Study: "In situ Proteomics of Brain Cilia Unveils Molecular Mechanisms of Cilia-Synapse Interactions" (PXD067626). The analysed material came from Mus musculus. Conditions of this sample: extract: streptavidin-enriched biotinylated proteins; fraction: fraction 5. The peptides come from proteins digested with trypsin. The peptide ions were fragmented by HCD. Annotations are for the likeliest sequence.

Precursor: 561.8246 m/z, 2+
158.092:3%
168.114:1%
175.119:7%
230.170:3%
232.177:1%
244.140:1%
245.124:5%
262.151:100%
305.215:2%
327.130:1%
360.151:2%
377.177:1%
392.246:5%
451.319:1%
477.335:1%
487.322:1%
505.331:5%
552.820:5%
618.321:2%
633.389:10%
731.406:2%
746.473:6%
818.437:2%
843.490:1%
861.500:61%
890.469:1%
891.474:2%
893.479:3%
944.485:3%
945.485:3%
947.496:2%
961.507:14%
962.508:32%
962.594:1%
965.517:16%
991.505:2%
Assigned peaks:
262.15 y2
861.50 b6
633.39 b4
175.12 y1
746.47 b5
505.33 b2
245.12 y2-NH3
392.25 b1
552.82 p-H2O(2+)
158.09 y1-NH3
618.32 y6
731.41 y7
360.15 y3-NH3
305.22 cleaved tag
377.18 y3
244.14 y2-H2O
843.49 b6-H2O
487.32 b2-H2O
477.34 a2
Proposed peptide: [TMTpro]-SIGAIDSR
How sure: 99%
Alternative assignments: none in contention
Mods: a TMTpro tag on the N-terminus
Calculated mass: 1121.6365 Da
Matched intensity: 72%
Cleavages seen: 6 of 7
Protein: Citrate synthase, mitochondrial (Cs, Q9CZU6)
Protein positions: 226-233
Species: Mus musculus
Peptide ends: one end was not made by the enzyme